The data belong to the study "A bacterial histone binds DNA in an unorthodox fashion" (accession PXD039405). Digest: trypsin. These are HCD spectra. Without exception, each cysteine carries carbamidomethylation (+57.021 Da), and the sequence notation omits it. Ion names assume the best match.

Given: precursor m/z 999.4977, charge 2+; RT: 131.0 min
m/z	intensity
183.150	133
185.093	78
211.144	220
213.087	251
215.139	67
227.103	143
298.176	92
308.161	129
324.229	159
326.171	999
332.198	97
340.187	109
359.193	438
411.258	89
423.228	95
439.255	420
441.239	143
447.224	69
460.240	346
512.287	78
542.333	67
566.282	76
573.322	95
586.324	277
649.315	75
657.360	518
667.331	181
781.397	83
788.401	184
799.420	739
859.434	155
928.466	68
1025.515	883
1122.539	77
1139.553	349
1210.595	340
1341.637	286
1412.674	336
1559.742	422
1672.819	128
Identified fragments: [(183.150, "internal PI-CO"), (185.093, "a2+"), (211.144, "internal PI"), (213.087, "b2+"), (215.139, "internal IT"), (227.103, "internal PE"), (298.176, "a3+"), (308.161, "b3-H2O+"), (324.229, "internal PII"), (326.171, "b3+"), (332.198, "internal IFA"), (340.187, "internal PEI"), (359.193, "y3+"), (411.258, "a4+"), (439.255, "b4+"), (460.240, "y4+"), (542.333, "internal PIIFA"), (566.282, "internal PEPEI"), (573.322, "y5+"), (586.324, "b5+"), (657.360, "b6+"), (667.331, "internal PEPEIT"), (788.401, "b7+"), (799.420, "y7+"), (859.434, "b8+"), (928.466, "y8+"), (1025.515, "y9+"), (1122.539, "y10-NH3+"), (1139.553, "y10+"), (1210.595, "y11+"), (1341.637, "y12+"), (1412.674, "y13+"), (1559.742, "y14+"), (1672.819, "y15+")]
Peptide call: DPIIFAMANPEPEITPDK [99%]
Calculated mass: 1996.9816 Da
Share of listed intensity explained: 94%
Cleavages seen: 13 of 17